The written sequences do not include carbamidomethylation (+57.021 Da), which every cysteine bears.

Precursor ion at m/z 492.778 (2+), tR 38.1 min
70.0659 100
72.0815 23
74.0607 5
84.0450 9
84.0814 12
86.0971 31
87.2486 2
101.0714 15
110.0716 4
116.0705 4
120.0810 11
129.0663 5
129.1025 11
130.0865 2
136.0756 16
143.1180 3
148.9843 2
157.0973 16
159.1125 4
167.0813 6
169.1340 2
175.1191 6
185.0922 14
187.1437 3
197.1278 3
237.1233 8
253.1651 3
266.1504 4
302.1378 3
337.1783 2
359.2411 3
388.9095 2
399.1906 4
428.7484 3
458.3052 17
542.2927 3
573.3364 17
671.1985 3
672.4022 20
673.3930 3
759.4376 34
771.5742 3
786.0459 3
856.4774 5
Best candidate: GAPSVDVLRA (confident, 99%)
Modifications: none
Monoisotopic mass: 983.5400 Da
Share of listed intensity explained: 70%
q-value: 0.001
Protein: Collagen type XI alpha 2 chain (Col11a2, A0ABK0M6S3)
Protein positions: 165-174
Neutral mass: 983.541 Da
Termini: one end was not made by the enzyme
Fragment matches: 70.0659 [imm(P)], 72.0815 [imm(V)], 86.0971 [imm(L/I)], 101.0714 [a2], 129.0663 [b2], 157.0973 [internal-PS-CO], 167.0813 [internal-PS-H2O], 185.0922 [internal-PS], 302.1378 [internal-SVD], 359.2411 [y3], 399.1906 [internal-PSVD], 428.7484 [y8++], 458.3052 [y4], 573.3364 [y5], 672.4022 [y6], 759.4376 [y7]

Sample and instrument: Source species: Rattus rattus. Exploratory bottom-up proteomics of rat limb bones to see how post-mortem conditions affect bone protein decay over short forensic timescales. Whole carcasses and excised fleshed limbs were exposed on a plastic surface, and defleshed bones were buried in soil. Samples were retrieved at intervals over 28 weeks, with 0-week controls. Sample conditions: material: limb bone; extract: acid-insoluble guanidine hydrochloride extract. Digested with trypsin. Source instrument: Q Exactive HF.